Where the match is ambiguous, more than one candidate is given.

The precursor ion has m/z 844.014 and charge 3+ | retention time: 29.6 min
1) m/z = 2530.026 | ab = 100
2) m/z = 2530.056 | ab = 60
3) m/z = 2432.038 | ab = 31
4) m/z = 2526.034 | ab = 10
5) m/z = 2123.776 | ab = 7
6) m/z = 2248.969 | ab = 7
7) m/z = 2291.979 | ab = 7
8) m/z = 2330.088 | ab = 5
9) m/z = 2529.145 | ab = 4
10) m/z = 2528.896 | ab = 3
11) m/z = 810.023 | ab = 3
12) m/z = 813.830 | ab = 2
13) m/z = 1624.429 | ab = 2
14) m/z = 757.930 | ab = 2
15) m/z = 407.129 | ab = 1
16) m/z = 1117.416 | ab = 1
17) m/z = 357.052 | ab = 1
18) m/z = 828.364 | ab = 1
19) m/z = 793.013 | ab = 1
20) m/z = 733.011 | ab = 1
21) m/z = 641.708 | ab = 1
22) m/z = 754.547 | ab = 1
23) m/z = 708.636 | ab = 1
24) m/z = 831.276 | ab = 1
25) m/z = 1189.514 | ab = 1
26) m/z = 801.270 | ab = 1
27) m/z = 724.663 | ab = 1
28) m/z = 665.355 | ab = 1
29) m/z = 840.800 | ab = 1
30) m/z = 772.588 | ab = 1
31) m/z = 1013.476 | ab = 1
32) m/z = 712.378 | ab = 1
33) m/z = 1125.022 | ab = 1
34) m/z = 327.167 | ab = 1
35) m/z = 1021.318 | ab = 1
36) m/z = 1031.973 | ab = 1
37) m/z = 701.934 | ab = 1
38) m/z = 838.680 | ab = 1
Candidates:
- AS(+79.97)PAPGSGHPEGPGAHLDMNS(+79.97)LDR - 50%
- ASPAPGS(+79.97)GHPEGPGAHLDMNS(+79.97)LDR - 5%
Too few site-determining ions to place the modification firmly.
Peak identities (first sequence): 2291.979 y22; 407.129 b4; 1013.476 y20-H3PO4^2; 2530.026 parent

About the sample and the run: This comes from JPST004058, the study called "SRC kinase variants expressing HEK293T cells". The sample was sourced from Homo sapiens. The proteins had been digested by trypsin.